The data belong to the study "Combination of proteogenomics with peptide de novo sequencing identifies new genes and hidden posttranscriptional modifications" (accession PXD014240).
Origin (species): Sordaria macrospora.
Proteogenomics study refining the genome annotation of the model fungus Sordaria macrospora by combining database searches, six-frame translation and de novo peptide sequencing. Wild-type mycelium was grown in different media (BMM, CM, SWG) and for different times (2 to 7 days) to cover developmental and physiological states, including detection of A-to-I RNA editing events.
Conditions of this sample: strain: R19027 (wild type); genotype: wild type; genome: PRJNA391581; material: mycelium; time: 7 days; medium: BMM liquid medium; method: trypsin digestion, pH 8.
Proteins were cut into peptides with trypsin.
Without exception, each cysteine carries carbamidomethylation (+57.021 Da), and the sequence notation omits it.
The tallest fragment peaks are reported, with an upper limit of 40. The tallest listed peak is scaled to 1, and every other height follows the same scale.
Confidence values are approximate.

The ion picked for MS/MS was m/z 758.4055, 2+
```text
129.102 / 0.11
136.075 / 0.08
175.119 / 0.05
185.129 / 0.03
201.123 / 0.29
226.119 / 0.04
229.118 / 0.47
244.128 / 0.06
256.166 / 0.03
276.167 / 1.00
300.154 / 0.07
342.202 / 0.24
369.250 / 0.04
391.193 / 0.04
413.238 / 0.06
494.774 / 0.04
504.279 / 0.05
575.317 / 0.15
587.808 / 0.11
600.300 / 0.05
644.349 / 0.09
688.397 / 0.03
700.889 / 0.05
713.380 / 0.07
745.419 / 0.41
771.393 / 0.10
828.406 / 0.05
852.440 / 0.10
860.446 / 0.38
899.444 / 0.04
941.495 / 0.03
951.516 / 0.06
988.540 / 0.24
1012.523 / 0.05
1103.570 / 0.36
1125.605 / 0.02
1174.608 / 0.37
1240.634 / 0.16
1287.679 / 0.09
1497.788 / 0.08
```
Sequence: DLLADKDGLALDTR
Chance of being right: 99%
Theoretical neutral mass: 1514.7940 Da; Share of listed intensity explained: 88%; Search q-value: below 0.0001; Source protein: ATP-dependent 6-phosphofructokinase (SMACR_01314, A0A8S8ZWE2); Protein positions: 329-342; Measured neutral mass: 1514.796 Da; Residues the ladder does not order: none
What each peak is:
* 175.119 = y1
* 185.129 = int LA
* 201.123 = a2
* 229.118 = b2
* 244.128 = int DK
* 276.167 = y2
* 300.154 = int LAD
* 342.202 = b3
* 391.193 = y3
* 413.238 = b4
* 494.774 = y9^2
* 504.279 = y4
* 575.317 = y5
* 587.808 = y11^2
* 644.349 = y12^2
* 688.397 = y6
* 700.889 = y13^2
* 745.419 = y7
* 771.393 = b7
* 828.406 = b8
* 860.446 = y8
* 941.495 = b9
* 988.540 = y9
* 1012.523 = b10
* 1103.570 = y10
* 1125.605 = b11
* 1174.608 = y11
* 1240.634 = b12
* 1287.679 = y12